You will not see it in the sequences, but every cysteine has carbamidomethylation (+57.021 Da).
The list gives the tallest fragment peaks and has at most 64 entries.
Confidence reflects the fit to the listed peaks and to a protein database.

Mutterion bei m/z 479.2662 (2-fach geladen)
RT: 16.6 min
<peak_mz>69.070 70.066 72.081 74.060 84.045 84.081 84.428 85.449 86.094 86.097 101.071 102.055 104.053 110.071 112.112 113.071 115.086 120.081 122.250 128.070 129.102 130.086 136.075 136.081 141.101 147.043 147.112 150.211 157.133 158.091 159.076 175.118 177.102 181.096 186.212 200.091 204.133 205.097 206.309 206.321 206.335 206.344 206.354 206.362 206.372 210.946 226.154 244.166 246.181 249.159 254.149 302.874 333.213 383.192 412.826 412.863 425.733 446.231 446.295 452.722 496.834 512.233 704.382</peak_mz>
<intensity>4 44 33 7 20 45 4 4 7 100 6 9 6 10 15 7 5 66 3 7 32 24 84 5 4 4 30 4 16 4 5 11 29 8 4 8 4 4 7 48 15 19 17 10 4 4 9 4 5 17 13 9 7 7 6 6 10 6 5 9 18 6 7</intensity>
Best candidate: (+26)-INEEISVK 0.75 / another sequence or form 0.25
Precursor neutral mass: 956.518 Da
Identified fragments: 72.081 (V immonium) | 84.045 (E-H2O immonium) | 84.081 (K-NH3 immonium) | 86.097 (L/I immonium) | 102.055 (E immonium) | 112.112 (a1+) | 129.102 (y1-H2O+) | 130.086 (y1-NH3+) | 147.112 (y1+) | 226.154 (a2+) | 246.181 (y2+) | 254.149 (b2+) | 333.213 (y3+) | 383.192 (b3+) | 446.295 (y4+) | 512.233 (b4+) | 704.382 (y6+)

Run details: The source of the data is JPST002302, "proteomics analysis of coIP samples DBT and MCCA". In terms of species, the sample is from Mus musculus. Experimental condition: genotype: wild type; treatment: IgG control pull-down. The proteins were cleaved with trypsin. How were the spectra acquired? On Q Exactive, using HCD.